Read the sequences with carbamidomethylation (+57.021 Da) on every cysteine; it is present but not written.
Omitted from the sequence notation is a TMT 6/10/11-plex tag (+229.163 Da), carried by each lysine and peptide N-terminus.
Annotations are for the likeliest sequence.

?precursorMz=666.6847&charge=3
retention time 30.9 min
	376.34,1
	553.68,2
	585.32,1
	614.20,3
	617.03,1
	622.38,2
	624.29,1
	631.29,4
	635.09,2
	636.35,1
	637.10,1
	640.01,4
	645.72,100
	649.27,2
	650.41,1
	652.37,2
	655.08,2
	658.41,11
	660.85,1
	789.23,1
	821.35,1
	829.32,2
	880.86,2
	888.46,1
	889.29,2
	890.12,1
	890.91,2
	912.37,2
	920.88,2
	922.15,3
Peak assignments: none made
Proposed sequence: QLTQEMM(ox)TEKER - 0.45; or QLTQEM(ox)MTEKER - 0.45
Taxon: Homo sapiens
Measured neutral mass: 1997.032 Da

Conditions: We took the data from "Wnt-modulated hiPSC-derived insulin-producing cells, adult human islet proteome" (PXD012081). Sample source (organism): Homo sapiens. Experimental condition: run type: fraction series; material: hiPSC-derived pancreatic endocrine cells and adult pancreatic islets (mixed in TMT pool); extract: basic pH reversed-phase peptide fraction. Digestion protease: trypsin. The fragmentation method was CID, and the measurements were made on Orbitrap Fusion. Low-resolution MS/MS; allow 0.5 m/z on fragment masses.